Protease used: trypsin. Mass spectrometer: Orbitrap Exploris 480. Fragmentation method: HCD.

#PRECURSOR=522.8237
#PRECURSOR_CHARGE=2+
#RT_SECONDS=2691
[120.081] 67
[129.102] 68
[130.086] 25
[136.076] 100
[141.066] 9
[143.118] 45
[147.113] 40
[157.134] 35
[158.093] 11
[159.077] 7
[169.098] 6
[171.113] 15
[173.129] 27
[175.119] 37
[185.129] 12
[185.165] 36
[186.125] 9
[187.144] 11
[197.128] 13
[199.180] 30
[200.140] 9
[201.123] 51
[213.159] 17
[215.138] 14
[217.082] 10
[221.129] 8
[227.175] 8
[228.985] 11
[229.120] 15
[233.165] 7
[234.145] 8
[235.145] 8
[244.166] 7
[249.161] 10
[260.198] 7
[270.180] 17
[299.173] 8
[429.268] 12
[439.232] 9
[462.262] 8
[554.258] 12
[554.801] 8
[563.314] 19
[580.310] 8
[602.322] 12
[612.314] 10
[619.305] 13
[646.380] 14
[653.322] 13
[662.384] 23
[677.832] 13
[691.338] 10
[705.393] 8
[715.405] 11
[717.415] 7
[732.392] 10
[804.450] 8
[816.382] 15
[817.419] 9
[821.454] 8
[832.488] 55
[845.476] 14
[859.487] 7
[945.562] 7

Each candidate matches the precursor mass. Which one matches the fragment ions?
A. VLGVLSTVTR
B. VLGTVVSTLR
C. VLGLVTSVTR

Selected: C, VLGLVTSVTR.

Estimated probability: 0.99
Peak annotations: y8 832.488 | y1 175.119 | a2 185.165 | y6 662.384 | y5 563.314 | b2 213.159 | b3 270.180 | y1-NH3 158.093 | y4 462.262 | y9 945.562